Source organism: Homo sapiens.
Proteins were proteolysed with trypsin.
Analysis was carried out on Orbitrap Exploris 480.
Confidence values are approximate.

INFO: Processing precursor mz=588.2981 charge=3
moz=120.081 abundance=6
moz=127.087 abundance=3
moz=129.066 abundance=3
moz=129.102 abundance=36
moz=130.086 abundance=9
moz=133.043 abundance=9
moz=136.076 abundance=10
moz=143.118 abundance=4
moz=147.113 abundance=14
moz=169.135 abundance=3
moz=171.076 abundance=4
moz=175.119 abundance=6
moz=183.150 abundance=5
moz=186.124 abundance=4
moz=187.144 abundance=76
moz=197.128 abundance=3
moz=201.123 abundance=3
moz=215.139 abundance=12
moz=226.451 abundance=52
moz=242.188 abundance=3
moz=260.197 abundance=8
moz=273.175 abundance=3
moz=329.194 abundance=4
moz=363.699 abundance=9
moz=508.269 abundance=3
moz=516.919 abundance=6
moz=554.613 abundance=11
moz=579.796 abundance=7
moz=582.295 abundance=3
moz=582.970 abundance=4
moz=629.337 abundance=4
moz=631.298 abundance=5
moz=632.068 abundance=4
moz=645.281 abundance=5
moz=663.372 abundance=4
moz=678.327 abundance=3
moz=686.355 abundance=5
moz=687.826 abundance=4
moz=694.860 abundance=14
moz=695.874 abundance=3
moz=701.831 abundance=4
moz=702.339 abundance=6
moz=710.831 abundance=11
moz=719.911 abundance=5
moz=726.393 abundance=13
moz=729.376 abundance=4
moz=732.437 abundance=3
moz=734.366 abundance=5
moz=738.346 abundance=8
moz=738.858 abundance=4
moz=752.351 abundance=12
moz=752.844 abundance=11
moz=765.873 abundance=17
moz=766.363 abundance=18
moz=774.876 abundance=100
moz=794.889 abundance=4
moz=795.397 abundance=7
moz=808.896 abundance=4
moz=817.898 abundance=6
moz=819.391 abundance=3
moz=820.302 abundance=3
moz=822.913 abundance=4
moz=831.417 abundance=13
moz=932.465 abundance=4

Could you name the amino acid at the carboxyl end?
Lysine, K.

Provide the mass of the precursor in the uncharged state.
Neutral mass: 1761.872 Da; formula: (m/z − 1.00728) × 3.

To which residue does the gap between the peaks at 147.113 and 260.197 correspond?
A gap of 113.084 fits leucine or isoleucine (L/I), residue mass 113.084.

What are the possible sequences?
TLC[Carbamidomethyl]SRVEEQDREIK
Conf.: 99%

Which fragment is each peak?
129.102 [y1-H2O]; 130.086 [y1-NH3]; 133.043 [imm(C(cam))]; 147.113 [y1]; 187.144 [a2]; 197.128 [b2-H2O]; 215.139 [b2]; 242.188 [y2-H2O]; 260.197 [y2]; 273.175 [y4^2]; 516.919 [y12^3]; 554.613 [y13^3]; 582.295 [prec-H2O^3]; 687.826 [b11^2]; 694.860 [y11^2]; 752.351 [b12^2]; 765.873 [y12-H2O^2]; 766.363 [y12-NH3^2]; 774.876 [y12^2]; 808.896 [b13^2]; 822.913 [y13-NH3^2]; 831.417 [y13^2]